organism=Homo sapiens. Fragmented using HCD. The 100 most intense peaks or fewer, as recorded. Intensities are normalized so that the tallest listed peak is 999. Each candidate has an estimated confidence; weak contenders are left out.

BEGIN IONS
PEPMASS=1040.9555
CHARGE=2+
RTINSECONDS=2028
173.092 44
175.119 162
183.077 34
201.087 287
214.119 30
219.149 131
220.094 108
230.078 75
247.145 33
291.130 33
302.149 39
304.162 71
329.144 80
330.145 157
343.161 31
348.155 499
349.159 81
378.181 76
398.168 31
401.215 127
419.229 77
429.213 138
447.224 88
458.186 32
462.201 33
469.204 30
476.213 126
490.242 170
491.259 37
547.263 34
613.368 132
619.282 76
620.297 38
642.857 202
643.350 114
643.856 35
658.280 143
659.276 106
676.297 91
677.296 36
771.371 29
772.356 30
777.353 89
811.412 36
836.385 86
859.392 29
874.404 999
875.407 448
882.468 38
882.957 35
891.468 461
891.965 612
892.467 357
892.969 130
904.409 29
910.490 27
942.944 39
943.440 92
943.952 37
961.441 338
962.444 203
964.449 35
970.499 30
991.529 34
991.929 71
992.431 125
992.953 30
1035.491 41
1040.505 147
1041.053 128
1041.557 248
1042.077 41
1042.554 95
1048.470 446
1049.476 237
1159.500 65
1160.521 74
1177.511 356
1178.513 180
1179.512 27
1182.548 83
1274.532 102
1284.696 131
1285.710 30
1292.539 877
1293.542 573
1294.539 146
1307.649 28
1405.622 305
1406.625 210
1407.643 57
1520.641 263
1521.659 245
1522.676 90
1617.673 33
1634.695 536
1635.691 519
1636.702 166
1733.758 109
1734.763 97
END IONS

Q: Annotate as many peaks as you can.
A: a2 = 173.092 | y1 = 175.119 | b2-H2O = 183.077 | b2 = 201.087 | internal VN = 214.119 | internal FV-CO = 219.149 | internal ND = 230.078 | internal FV = 247.145 | y2 = 304.162 | internal VND = 329.144 | b3-H2O = 330.145 | internal NDI = 343.161 | b3 = 348.155 | b3 isotope = 349.159 | a4 = 419.229 | b4-H2O = 429.213 | b4 = 447.224 | internal NDID = 458.186 | internal FVND = 476.213 | y3 = 490.242 | y4 = 619.282 | b6-H2O = 658.280 | b6 = 676.297 | b6 isotope = 677.296 | b7-H2O = 771.371 | b7-NH3 = 772.356 | y6 = 777.353 | y7 = 874.404 | y7 isotope = 875.407 | b8 = 904.409 | y8 = 961.441 | y8 isotope = 962.444 | y9 = 1048.470 | y9 isotope = 1049.476 | y10-H2O = 1159.500 | y10 = 1177.511 | y10 isotope = 1178.513 | y10 2nd isotope = 1179.512 | y11-H2O = 1274.532 | y11 = 1292.539 | y11 isotope = 1293.542 | y11 2nd isotope = 1294.539 | y12 = 1405.622 | y12 isotope = 1406.625 | y13 = 1520.641 | y14-NH3 = 1617.673 | y14 = 1634.695 | y14 isotope = 1635.691 | y14 2nd isotope = 1636.702 | y15 = 1733.758 | y15 isotope = 1734.763

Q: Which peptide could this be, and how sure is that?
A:
1. EAFVNDIDESSPGTEWER [0.99]

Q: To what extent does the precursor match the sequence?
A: A theoretical m/z of 1040.9583 puts the error at -2.7 ppm.

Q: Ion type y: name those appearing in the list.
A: y1, y2, y3, y4, y6, y7, y8, y9, y10, y11, y12, y13, y14 and y15.